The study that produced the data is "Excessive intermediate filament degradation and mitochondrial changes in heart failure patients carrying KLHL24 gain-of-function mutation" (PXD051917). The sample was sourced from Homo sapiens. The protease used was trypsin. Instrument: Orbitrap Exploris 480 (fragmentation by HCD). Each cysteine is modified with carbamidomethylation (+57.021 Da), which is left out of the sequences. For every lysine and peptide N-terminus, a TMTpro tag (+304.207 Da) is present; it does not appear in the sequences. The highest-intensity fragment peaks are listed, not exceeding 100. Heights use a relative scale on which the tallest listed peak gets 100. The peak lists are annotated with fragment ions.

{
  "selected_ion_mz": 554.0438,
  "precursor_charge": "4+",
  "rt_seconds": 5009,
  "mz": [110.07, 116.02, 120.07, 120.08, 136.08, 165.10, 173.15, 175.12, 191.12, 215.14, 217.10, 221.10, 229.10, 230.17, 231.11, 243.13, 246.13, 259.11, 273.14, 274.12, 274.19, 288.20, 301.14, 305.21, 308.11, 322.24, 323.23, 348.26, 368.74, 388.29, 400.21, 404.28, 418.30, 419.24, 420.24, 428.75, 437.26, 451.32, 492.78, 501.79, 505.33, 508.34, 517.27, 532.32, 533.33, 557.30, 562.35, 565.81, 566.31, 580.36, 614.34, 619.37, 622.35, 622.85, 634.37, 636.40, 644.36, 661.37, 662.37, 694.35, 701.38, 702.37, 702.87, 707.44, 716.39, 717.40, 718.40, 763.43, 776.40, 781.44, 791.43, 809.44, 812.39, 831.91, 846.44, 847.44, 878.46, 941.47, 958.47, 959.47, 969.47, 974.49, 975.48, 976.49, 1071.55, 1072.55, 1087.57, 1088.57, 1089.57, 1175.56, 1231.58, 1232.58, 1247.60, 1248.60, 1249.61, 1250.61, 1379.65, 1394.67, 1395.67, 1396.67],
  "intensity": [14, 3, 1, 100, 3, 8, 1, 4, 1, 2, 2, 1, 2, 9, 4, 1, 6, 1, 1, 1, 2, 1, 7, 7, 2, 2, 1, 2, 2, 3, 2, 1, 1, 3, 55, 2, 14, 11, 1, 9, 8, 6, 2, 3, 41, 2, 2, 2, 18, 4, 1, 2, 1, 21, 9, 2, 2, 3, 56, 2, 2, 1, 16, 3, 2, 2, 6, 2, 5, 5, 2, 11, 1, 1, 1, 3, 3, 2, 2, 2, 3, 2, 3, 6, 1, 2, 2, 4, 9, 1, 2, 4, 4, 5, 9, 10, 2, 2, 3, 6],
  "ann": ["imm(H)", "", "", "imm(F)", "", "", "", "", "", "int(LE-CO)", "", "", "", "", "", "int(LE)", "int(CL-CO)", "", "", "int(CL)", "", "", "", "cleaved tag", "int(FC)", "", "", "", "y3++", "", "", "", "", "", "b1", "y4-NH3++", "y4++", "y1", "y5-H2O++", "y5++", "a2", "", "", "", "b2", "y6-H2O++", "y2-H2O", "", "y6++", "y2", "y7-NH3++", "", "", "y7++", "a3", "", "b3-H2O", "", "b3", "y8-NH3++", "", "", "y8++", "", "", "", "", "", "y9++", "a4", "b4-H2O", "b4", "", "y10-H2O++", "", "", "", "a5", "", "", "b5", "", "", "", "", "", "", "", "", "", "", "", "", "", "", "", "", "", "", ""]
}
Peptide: DLEFCLEEHREK
Probability correct: 0.99
Mods: only the fixed ones; Elemental formula: C84[13C]14H155N21[15N]4O30S; Error: +0.8 ppm; Share of listed intensity explained: 69%; Bond coverage: 11 of 11; Protein match: Liprin-beta-1 (PPFIBP1, Q86W92); Protein's organism: Homo sapiens; Measured neutral mass: 2212.146 Da; Order taken from the database: none